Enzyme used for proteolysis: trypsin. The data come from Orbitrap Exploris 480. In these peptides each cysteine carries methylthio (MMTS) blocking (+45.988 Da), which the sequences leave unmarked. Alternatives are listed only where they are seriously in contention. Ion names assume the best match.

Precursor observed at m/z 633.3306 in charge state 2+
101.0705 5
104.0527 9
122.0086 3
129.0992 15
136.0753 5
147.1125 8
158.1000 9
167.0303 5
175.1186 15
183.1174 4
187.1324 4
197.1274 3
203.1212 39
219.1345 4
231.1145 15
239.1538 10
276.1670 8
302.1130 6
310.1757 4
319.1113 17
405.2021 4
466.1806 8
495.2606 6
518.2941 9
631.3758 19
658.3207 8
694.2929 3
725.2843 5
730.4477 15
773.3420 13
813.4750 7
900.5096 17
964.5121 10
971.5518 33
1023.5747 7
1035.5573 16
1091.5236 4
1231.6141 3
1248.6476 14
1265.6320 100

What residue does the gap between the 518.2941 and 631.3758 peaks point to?
The residue matching the gap of 113.0817 is leucine or isoleucine (L/I), residue mass 113.0841.

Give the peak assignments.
{"104.0527": "immonium M", "175.1186": "y1", "203.1212": "a2", "231.1145": "b2", "276.1670": "y2", "405.2021": "y3", "518.2941": "y4", "631.3758": "y5", "730.4477": "y6", "900.5096": "y8-CH4SO", "964.5121": "y8", "971.5518": "y9-CH4SO", "1035.5573": "y9"}

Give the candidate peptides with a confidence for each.
  MVASM[Oxidation]VLLETR: confident, 99%

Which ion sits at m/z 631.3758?
For m/z 631.3758, the assignment is y5: the last 5 residues (LLETR), charge 1+.

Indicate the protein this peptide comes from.
Vitellogenin (EOD39_13742, A0A662YPA3, Acipenser ruthenus), residues 510 to 520; the same sequence is also encoded elsewhere (other genes: 2).